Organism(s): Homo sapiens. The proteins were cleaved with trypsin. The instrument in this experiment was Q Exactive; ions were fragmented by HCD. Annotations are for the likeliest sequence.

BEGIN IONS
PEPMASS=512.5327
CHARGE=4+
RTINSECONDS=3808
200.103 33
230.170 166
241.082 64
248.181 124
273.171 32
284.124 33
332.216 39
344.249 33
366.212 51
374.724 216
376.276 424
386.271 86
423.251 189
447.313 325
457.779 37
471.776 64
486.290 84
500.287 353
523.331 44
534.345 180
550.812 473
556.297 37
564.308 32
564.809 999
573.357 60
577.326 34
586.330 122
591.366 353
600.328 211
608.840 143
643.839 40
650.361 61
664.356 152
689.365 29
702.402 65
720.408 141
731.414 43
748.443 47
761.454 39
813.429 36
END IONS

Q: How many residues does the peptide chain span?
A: 16 residues in total.

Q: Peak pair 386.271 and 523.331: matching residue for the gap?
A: Gap 137.060: histidine (H), residue mass 137.059.

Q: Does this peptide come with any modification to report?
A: Yes, it is modified: a TMT 6/10/11-plex tag on the N-terminus and a TMT 6/10/11-plex tag on K16.

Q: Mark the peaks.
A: AQ internal 200.103 | tag ion 230.170 | PGE internal 284.124 | b5-NH3++ 366.212 | b5++ 374.724 | y1 376.276 | b1 386.271 | b6++ 423.251 | y2 447.313 | b7++ 471.776 | b8++ 500.287 | b2 523.331 | y3 534.345 | b9-NH3++ 556.297 | b9++ 564.809 | y4-H2O 573.357 | y4 591.366 | b10++ 600.328 | b11++ 664.356 | y5-H2O 702.402 | y5 720.408 | b5-NH3 731.414 | b5 748.443

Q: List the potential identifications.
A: (+229.16)-RHPAGPPGEAQEGSAK(+229.16)
Est. probability: 0.99

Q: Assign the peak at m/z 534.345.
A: Peak at m/z 534.345, assigned y3: the last 3 residues (SAK), charge 1+.

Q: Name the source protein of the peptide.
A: LLGL scribble cell polarity complex component 2 (LLGL2, Q6P1M3), residues 667 to 682.

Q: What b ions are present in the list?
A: b1, b2, b5, b6, b7, b8, b9, b10 and b11.

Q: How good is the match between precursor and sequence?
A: m/z (calc) = 512.5326; error = +0.2 ppm.